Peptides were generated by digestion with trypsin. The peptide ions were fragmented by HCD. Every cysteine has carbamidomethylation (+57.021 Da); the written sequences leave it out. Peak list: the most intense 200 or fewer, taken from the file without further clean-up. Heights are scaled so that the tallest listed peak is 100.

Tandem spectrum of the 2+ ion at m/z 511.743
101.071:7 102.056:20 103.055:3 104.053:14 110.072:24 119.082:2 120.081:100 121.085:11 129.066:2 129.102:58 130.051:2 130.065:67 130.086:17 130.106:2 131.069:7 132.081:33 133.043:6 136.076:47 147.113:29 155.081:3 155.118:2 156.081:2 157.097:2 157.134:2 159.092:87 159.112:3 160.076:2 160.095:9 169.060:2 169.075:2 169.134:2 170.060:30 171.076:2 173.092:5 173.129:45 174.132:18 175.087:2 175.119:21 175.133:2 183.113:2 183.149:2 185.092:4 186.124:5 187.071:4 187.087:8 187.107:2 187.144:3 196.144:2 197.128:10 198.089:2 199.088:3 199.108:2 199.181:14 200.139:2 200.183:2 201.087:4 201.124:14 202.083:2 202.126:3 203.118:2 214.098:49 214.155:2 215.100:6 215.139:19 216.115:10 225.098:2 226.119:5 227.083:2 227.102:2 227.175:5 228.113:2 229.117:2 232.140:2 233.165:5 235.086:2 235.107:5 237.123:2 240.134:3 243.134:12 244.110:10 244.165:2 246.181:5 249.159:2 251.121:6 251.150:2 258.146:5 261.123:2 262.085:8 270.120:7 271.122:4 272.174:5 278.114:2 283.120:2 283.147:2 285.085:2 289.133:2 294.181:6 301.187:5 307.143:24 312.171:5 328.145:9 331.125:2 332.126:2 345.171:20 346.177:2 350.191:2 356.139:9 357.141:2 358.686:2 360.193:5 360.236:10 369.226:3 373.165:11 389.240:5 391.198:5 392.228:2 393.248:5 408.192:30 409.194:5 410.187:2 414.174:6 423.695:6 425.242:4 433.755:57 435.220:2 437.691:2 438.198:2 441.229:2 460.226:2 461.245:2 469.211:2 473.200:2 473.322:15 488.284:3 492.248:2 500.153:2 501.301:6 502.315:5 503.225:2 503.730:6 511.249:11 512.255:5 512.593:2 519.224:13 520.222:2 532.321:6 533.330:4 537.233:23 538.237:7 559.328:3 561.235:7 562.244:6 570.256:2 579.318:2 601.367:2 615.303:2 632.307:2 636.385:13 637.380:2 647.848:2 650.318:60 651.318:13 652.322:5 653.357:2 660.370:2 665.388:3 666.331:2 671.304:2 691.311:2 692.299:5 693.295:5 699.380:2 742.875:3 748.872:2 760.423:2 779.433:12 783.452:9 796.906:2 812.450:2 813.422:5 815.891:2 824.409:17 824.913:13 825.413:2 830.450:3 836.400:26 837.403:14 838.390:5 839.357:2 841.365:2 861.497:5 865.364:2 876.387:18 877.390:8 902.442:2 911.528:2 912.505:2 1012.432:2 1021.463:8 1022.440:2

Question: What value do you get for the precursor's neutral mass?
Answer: First m/z − 1.00728, then × 2: 1021.471 Da.

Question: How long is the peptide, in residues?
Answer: Residues: 7.

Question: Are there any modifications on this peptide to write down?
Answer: No modification to report.

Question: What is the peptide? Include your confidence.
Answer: {"WWIETCK": "confident"}

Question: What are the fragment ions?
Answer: 159.092 -> imm W; 650.318 -> y5; 129.102 -> y1-H2O; 408.192 -> y3; 147.113 -> y1; 836.400 -> y6; 307.143 -> y2; 537.233 -> y4; 345.171 -> a2; 102.056 -> imm E; 130.086 -> y1-NH3; 837.403 -> y6 iso1; 519.224 -> y4-H2O; 651.318 -> y5 iso1; 373.165 -> b2; 160.095 -> imm W iso1; 538.237 -> y4 iso1; 133.043 -> imm C(cam); 652.322 -> y5 iso2; 409.194 -> y3 iso1; 289.133 -> y2-H2O; 346.177 -> a2 iso1; 503.225 -> parent-NH3²⁺; 410.187 -> y6-NH3²⁺; 520.222 -> y4-H2O iso1; 632.307 -> y5-H2O

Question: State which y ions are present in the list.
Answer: y1, y2, y3, y4, y5 and y6.